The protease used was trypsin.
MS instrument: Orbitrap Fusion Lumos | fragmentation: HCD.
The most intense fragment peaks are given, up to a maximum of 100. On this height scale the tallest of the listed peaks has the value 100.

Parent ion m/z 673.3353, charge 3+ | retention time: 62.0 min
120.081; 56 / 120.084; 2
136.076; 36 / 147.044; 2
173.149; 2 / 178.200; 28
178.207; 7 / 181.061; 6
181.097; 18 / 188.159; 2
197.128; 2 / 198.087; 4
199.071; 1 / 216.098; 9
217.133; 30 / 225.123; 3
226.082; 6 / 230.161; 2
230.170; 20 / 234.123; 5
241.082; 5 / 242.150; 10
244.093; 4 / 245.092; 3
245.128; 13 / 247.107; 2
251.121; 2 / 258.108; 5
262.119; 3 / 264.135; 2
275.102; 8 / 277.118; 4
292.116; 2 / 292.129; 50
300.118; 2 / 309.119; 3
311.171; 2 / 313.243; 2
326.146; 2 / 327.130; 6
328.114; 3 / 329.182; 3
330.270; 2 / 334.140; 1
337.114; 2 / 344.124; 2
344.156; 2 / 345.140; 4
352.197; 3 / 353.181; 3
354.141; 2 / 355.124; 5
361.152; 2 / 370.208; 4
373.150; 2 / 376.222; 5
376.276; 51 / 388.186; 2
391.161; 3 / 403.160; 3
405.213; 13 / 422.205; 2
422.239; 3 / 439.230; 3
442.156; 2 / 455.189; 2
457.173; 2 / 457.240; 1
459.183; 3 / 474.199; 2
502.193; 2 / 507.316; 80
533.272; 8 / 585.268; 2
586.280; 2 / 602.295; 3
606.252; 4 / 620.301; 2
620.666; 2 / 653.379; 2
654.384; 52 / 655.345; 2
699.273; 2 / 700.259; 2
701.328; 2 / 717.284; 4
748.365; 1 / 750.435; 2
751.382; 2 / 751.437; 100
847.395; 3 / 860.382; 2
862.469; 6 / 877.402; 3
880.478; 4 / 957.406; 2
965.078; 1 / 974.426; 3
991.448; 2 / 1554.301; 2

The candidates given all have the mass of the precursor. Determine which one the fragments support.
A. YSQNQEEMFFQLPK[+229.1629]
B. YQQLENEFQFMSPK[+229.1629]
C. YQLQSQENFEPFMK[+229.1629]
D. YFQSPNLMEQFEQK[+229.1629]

C
Ion matches (b and y): 1 for A, 3 for B, 13 for C and 1 for D.

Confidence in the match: 0.99
Ions assigned: 120.081 -> imm(F) | 136.076 -> imm(Y) | 198.087 -> internal-QS-H2O | 216.098 -> internal-QS | 217.133 -> internal-PF-CO | 226.082 -> internal-EN-H2O | 230.170 -> tag ion | 234.123 -> internal-NF-CO | 242.150 -> internal-QL | 244.093 -> internal-EN | 245.128 -> internal-PF | 258.108 -> internal-QE | 262.119 -> internal-NF | 264.135 -> a2 | 275.102 -> b2-NH3 | 277.118 -> internal-FE | 292.129 -> b2 | 311.171 -> internal-LQS-H2O | 326.146 -> internal-QSQ-H2O | 327.130 -> internal-SQE-H2O | 329.182 -> internal-LQS | 344.156 -> internal-QSQ | 345.140 -> internal-SQE | 370.208 -> internal-QLQ | 373.150 -> internal-ENF-H2O | 376.222 -> y4++ | 376.276 -> y1 | 388.186 -> b3-NH3 | 391.161 -> internal-ENF | 405.213 -> b3 | 457.240 -> internal-QLQS | 459.183 -> internal-SQEN | 507.316 -> y2 | 533.272 -> b4 | 602.295 -> b5-H2O | 620.301 -> b5 | 654.384 -> y3 | 748.365 -> b6 | 751.437 -> y4 | 860.382 -> b7-NH3 | 862.469 -> y5-H2O | 877.402 -> b7 | 880.478 -> y5 | 974.426 -> b8-NH3 | 991.448 -> b8